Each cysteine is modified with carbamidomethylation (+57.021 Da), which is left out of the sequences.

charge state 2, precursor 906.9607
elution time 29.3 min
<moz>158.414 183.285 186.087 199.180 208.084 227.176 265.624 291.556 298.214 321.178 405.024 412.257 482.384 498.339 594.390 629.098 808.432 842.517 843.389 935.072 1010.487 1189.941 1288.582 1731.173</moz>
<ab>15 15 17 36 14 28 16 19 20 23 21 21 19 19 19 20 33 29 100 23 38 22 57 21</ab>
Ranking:
* LLANIDYSDSKGNQFK (probable)
Mods: none
Chemical formula: C80H125N21O27
Calculated monoisotopic mass: 1811.9054 Da
Mass error: +0.8 ppm
Explained intensity: 36%
Bond coverage: 6 of 15
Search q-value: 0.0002
Source protein: Uncharacterized protein (Fjoh_2883, A5FFX1)
Protein positions: 103-118
Organism: Flavobacterium johnsoniae
Ion assignments:
808.432,y7
1010.487,y9
1288.582,y11
227.176,b2
298.214,b3
412.257,b4
199.180,a2

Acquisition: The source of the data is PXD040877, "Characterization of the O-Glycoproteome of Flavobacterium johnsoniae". Organism(s): Flavobacterium johnsoniae UW101. Sample conditions: strain: UW101; extract: SDS-PAGE gel bands, trypsin digest. Digestion of the proteins employed trypsin. Run on Orbitrap Fusion Lumos.